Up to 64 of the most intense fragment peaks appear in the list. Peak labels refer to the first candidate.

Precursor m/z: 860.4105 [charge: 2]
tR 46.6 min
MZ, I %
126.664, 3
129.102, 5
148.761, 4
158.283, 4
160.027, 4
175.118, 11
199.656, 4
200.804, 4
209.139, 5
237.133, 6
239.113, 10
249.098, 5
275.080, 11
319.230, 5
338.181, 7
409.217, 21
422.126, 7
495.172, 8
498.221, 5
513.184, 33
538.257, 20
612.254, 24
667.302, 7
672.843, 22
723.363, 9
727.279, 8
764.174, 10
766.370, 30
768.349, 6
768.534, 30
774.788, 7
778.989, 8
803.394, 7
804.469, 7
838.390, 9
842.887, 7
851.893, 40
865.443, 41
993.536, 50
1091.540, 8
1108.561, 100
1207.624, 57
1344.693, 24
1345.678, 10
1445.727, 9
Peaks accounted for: 1108.56 -> y9, 1207.62 -> y10, 993.54 -> y8, 865.44 -> y7, 851.89 -> p-NH3^2+, 513.18 -> b4, 766.37 -> y6, 1344.69 -> y11, 612.25 -> b5, 672.84 -> y11^2+, 409.22 -> y3, 538.26 -> y4, 275.08 -> b2, 175.12 -> y1, 239.11 -> int TH, 723.36 -> y12^2+, 1445.73 -> y12, 1091.54 -> y9-NH3, 495.17 -> b4-H2O, 727.28 -> b6, 667.30 -> y5, 338.18 -> y2, 803.39 -> y13^2+, 237.13 -> int HV, 209.14 -> int HV-CO
Top hit: NC[Carbamidomethyl]THVDKVVEEAYR (99%)
Modified residues: carbamidomethylation on C2
Formula: C72H114N22O25S
Calculated mass: 1718.8046 Da
Mass error: +1.1 ppm
Bond coverage: 13 of 13
Observed mass: 1718.806 Da
Order not shown by the fragments: none

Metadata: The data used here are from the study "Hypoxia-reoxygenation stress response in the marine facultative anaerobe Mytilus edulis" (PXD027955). Organism: Mytilus edulis. Proteins were subjected to digestion with trypsin. Data were collected on Q Exactive.